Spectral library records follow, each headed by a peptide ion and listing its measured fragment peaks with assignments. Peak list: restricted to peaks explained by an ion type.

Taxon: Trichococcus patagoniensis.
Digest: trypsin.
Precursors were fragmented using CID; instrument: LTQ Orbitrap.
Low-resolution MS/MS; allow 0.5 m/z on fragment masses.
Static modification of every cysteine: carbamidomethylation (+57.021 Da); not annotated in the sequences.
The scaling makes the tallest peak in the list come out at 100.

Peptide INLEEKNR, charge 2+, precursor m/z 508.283
mz: 175.16; abundance: 6.7; label: y1+
mz: 289.28; abundance: 7.9; label: y2+
mz: 394.73; abundance: 73.9; label: y6++
mz: 417.42; abundance: 51.6; label: y3+
mz: 451.85; abundance: 100.0; label: y7++
mz: 499.27; abundance: 69.1; label: parent-H2O++
mz: 546.45; abundance: 54.2; label: y4+
mz: 675.19; abundance: 56.1; label: y5+
mz: 788.34; abundance: 79.2; label: y6+
mz: 902.37; abundance: 15.5; label: y7+
Estimated probability: 0.99

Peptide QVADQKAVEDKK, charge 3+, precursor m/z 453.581
mz: 378.04; abundance: 14.9; label: y10+++
mz: 396.18; abundance: 30.2; label: b4-H2O+
mz: 409.34; abundance: 10.7; label: y7++
mz: 414.00; abundance: 12.8; label: b4+
mz: 464.33; abundance: 23.0; label: y8-H2O++
mz: 473.29; abundance: 72.9; label: y8++
mz: 530.91; abundance: 25.4; label: y9++
mz: 533.70; abundance: 100.0; label: b10-H2O++
mz: 566.24; abundance: 29.6; label: y10++
mz: 597.78; abundance: 38.6; label: b11-H2O++
mz: 615.68; abundance: 6.4; label: y11++
mz: 618.23; abundance: 13.7; label: y5+
mz: 840.41; abundance: 3.6; label: b8+
Estimated probability: 0.99

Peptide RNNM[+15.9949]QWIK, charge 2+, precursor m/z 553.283
mz: 423.65; abundance: 25.3; label: b6++
mz: 446.24; abundance: 8.8; label: y3+
mz: 532.12; abundance: 11.2; label: b4+
mz: 660.30; abundance: 51.9; label: b5+
mz: 661.12; abundance: 7.8; label: b5+ iso1
mz: 846.29; abundance: 76.0; label: b6+
mz: 959.33; abundance: 100.0; label: b7+
mz: 960.42; abundance: 15.2; label: b7+ iso1
Estimated probability: 0.90

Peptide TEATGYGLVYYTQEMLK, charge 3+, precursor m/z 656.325
mz: 441.95; abundance: 9.0; label: b5-H2O+
mz: 456.71; abundance: 21.3; label: y7++
mz: 520.41; abundance: 31.1; label: y4+
mz: 538.20; abundance: 57.7; label: y8++
mz: 609.79; abundance: 12.9; label: b11++
mz: 630.11; abundance: 28.1; label: y5-H2O+
mz: 644.31; abundance: 100.0; label: y10++
mz: 724.25; abundance: 10.0; label: b13++
mz: 749.18; abundance: 57.4; label: y6+
mz: 793.24; abundance: 37.1; label: b8+
mz: 868.81; abundance: 13.0; label: y15++
mz: 1055.35; abundance: 26.5; label: b10+
mz: 1075.23; abundance: 31.1; label: y8+
Estimated probability: 0.99

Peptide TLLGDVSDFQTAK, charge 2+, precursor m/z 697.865
mz: 318.98; abundance: 5.9; label: y3+
mz: 328.00; abundance: 2.1; label: b3+
mz: 357.07; abundance: 2.3; label: a4+
mz: 481.97; abundance: 5.2; label: b5-H2O+
mz: 499.85; abundance: 16.7; label: b5+
mz: 581.02; abundance: 15.7; label: b6-H2O+
mz: 590.83; abundance: 88.0; label: y11++
mz: 598.99; abundance: 38.3; label: b6+
mz: 600.06; abundance: 2.4; label: b6+ iso1
mz: 668.09; abundance: 6.3; label: b7-H2O+
mz: 686.13; abundance: 9.6; label: b7+
mz: 709.29; abundance: 32.6; label: y6+
mz: 796.22; abundance: 100.0; label: y7+
mz: 895.19; abundance: 30.2; label: y8+
mz: 1010.19; abundance: 21.8; label: y9+
mz: 1067.25; abundance: 93.8; label: y10+
mz: 1076.33; abundance: 11.2; label: b10+
mz: 1177.21; abundance: 7.4; label: b11+
mz: 1180.51; abundance: 57.7; label: y11+
mz: 1230.41; abundance: 6.6; label: b12-H2O+
Estimated probability: 0.99